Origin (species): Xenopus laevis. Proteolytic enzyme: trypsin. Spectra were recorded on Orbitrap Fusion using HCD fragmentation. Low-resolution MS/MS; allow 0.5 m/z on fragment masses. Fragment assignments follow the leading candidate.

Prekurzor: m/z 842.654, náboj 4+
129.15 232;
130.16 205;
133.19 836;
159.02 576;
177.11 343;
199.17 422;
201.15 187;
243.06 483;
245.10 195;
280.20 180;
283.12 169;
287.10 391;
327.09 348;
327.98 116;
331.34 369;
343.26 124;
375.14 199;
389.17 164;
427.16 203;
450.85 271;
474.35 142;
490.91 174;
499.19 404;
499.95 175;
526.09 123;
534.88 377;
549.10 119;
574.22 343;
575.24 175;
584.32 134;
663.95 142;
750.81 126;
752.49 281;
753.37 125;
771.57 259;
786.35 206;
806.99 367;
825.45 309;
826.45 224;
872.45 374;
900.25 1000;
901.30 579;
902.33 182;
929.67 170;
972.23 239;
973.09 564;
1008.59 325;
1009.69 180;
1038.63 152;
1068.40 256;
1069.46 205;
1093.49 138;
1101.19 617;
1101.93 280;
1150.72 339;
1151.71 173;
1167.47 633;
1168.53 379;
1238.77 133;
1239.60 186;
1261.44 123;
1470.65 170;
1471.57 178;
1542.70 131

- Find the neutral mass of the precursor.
  Neutral mass = 4 × (m/z − 1.00728) = 3366.587 Da.

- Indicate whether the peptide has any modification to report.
  Modifications to report: none.

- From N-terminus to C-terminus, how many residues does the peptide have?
  Its length is 31 residues.

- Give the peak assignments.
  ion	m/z
y3 +NKK	389.17
y6 +SYL	752.49
y9 +NTA	1038.63
y11 +AE	1238.77
y13 +CE	1470.65
y14^2+ +A	771.57
y15^2+ +A	806.99
y16^2+ +M	872.45
y18^2+ +SL	972.23
y21^2+ +VWA	1150.72
y27^2+	1471.57
b3 +AAH	280.20
b4 +F	427.16
b5 +F	574.22
b7 +PD	786.35
b8 +N	900.25
b8^2+	450.85
b9^2+ +P	499.19
b10 +A	1068.40
b10^2+	534.88
b11^2+ or y10^2+	584.32
y20^2+ or b21^2+	1101.19
y10 or b11	1167.47
W immonium	159.02
b5 iso1	575.24
y6 iso1	753.37
b8 iso1	901.30
b10 iso1	1069.46

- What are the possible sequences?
  AAHFFPDNPAVWASLMAACEAENTASYLNKK [0.99]

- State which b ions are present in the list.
  b3, b4, b5, b7, b8, b9 and b10.

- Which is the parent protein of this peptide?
  Tetratricopeptide repeat protein 37 (ttc37, Q6DFB8), residues 1262 to 1292; number of other genes with the same peptide: 2.

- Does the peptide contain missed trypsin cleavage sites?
  Cleavage was missed after K30, for a total of 1.